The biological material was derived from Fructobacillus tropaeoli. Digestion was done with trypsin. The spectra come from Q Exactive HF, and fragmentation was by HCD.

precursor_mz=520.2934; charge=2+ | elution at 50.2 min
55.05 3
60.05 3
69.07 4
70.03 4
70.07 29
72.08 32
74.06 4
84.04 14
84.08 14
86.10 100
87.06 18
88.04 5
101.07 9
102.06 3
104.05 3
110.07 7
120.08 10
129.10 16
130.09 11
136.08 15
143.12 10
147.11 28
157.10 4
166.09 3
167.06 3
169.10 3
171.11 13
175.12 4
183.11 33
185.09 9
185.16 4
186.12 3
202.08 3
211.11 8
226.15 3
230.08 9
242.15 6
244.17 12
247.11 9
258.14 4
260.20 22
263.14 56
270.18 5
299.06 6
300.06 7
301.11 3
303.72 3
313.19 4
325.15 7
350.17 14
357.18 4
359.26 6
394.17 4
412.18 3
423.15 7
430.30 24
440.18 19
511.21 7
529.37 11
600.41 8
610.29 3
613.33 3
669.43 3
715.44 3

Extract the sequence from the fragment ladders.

The precursor's neutral mass is 1038.572 Da, given m/z 520.2934 and charge 2+.

y ladder from the C-terminus, baseline water + proton = 19.018:
y1 147.11: +128.09 = K
y2 260.20: +113.09 = L/I
y3 359.26: +99.06 = V
y4 430.30: +71.04 = A
y5 529.37: +99.07 = V
y6 600.41: +71.04 = A
y7 715.44: +115.03 = D
Gap between the last y ion and the whole peptide (MH+): 324.14 = an open gap

Stepping through the b ions from the N-terminus, beginning from a proton (1.007):
b ion 211.11: +210.10 = an open gap
b ion 325.15: +114.04 = N
b ion 440.18: +115.03 = D
b ion 511.21: +71.03 = A

Partial sequence: <210.10>NDAVAVLK. L = Leu or Ile.

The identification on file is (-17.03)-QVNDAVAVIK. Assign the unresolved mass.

210.10 = (-17.03)-QV (calculated 210.100)
Whole peptide: calculated 1038.571 Da, measured 1038.572.

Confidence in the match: 0.99
Ion assignments: 147.11: y1; 260.20: y2; 359.26: y3; 430.30: y4; 529.37: y5; 600.41: y6; 715.44: y7; 211.11: b2; 325.15: b3; 440.18: b4; 511.21: b5; 129.10: y1-H2O; 130.09: y1-NH3; 423.15: b4-NH3; 84.04: a1; 183.11: a2; 412.18: a4; 143.12: int. AV-CO; 171.11: int. AV; 202.08: int. ND-CO; 230.08: int. ND; 242.15: int. AVA; 270.18: int. VAV; 301.11: int. NDA; 357.18: int. DAVA; 72.08: imm. V; 84.08: imm. K-NH3; 86.10: imm. L/I; 87.06: imm. N; 88.04: imm. D; 101.07: imm. Q